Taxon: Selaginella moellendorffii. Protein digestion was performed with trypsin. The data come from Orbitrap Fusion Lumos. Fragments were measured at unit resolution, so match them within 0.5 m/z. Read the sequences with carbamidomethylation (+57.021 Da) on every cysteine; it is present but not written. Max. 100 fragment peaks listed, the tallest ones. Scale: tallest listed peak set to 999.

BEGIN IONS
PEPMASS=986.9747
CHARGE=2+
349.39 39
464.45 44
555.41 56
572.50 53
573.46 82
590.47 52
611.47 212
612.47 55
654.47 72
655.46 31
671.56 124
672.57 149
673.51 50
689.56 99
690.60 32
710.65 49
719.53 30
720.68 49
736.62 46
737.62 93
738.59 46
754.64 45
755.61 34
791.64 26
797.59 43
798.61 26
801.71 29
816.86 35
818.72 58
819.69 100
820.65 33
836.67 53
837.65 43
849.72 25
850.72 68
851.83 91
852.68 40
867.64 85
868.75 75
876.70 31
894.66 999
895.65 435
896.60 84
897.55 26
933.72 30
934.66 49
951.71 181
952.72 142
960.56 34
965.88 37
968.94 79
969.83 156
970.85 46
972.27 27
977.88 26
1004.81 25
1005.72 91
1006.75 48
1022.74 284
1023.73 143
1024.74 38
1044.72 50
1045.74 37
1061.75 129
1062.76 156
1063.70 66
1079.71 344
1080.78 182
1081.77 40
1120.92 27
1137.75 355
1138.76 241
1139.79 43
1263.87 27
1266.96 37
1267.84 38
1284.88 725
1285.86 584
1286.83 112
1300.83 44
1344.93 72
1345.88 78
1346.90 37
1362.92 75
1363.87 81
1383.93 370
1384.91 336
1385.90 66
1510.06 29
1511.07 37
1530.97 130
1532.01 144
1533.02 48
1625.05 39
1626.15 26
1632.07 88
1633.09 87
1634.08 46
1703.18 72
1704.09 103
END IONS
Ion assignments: y3 (349.39) | y4 (464.45) | y5 (611.47) | y6 (710.65) | y7 (797.59) | y8 (894.66) | y9 (1022.74) | y10 (1137.75) | y11 (1284.88) | y12 (1383.93) | y13 (1530.97) | y14 (1632.07) | y15 (1703.18) | b6 (590.47) | b7 (689.56) | b8 (836.67) | b9 (951.71) | b10 (1079.71) | b12 (1263.87) | b13 (1362.92) | b14 (1510.06) | b15 (1625.05) | y8-18 (876.70) | y9-17 (1005.72) | y11-17 (1267.84) | b6-18 (572.50) | b6-17 (573.46) | b7-18 (671.56) | b7-17 (672.57) | b8-18 (818.72) | b8-17 (819.69) | b9-18 (933.72) | b9-17 (934.66) | b10-18 (1061.75) | b10-17 (1062.76) | b13-18 (1344.93) | b13-17 (1345.88) | y5 13C (612.47) | b7-17 13C (673.51) | b7 13C (690.60) | y7 13C (798.61) | b8-17 13C (820.65) | y8 13C (895.65) | y9-17 13C (1006.75) | y9 13C (1023.73) | b10-17 13C (1063.70) | b10 13C (1080.78) | y10 13C (1138.76) | y11 13C (1285.86) | b13-17 13C (1346.90) | y12 13C (1384.91) | y13 13C (1532.01) | b15 13C (1626.15) | y14 13C (1633.09)
Candidates:
1. NGVATFVFDQPSVFDSSR (0.99)
Mods: none; Elemental formula: C88H129N23O29; Calculated monoisotopic mass: 1971.9327 Da; Intensity explained: 76%; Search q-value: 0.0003; Species: Selaginella moellendorffii